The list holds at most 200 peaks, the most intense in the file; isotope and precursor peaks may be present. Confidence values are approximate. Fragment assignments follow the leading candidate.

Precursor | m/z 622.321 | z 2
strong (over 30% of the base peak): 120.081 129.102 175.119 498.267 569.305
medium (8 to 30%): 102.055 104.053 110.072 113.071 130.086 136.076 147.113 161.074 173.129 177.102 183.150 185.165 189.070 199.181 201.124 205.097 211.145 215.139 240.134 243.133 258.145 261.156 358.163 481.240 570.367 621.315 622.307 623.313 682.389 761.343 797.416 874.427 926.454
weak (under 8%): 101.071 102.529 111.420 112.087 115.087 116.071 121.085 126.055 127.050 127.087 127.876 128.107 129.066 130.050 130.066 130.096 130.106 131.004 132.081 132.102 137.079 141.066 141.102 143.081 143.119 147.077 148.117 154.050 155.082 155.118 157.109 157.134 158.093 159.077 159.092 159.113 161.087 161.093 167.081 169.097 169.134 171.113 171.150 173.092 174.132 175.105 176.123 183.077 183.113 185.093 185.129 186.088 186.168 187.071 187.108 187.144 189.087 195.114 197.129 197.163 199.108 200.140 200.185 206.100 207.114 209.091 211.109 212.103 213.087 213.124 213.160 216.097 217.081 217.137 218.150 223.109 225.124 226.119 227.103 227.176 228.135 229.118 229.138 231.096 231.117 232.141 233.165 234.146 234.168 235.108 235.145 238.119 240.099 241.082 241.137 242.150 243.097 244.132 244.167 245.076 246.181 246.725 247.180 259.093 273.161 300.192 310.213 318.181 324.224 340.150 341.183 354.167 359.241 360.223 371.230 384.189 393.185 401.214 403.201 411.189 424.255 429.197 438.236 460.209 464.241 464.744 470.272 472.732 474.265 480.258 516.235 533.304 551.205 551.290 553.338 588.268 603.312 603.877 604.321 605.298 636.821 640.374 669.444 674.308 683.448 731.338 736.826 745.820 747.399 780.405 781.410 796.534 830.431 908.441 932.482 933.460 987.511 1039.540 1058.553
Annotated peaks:
immonium E: 102.055
immonium R-NH3: 112.087
immonium F: 120.081
immonium F isotope: 121.085
y1-H2O: 157.109
y1-NH3: 158.093
y1: 175.119
y1 isotope: 176.123
a2: 177.102
b2: 205.097
b2 isotope: 206.100
b3: 318.181
int LED-H2O: 340.150
int LED: 358.163
y3-NH3: 384.189
y3: 401.214
int EDLA: 429.197
y4-H2O: 480.258
y4-NH3: 481.240
y4: 498.267
y5-H2O: 551.290
y5: 569.305
y6: 682.389
y7: 797.416
y8-H2O: 908.441
y8: 926.454
y9: 1039.540
Best match: GFLEDLAPPER
Conf.: 0.99
Modifications: none | Elemental formula: C56H86N14O18 | Share of listed intensity explained: 33% | Cleavages seen: 8 of 10 | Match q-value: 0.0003 | Species: Homo sapiens | Observed mass: 1242.627 Da | Stretches of unproven order: G1-F2, P9-E10

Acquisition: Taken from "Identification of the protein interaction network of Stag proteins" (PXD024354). Sample organism: Homo sapiens. The sample: strain: HCT116 RAD21-mAID-mClover OsTIR1; material: chromatin-bound protein immunoprecipitate. The digestion used trypsin. The mass spectrometer used for acquisition was Q Exactive. Peaks come from MaxQuant's processed lists, in which most multiply charged fragments are given as 1+.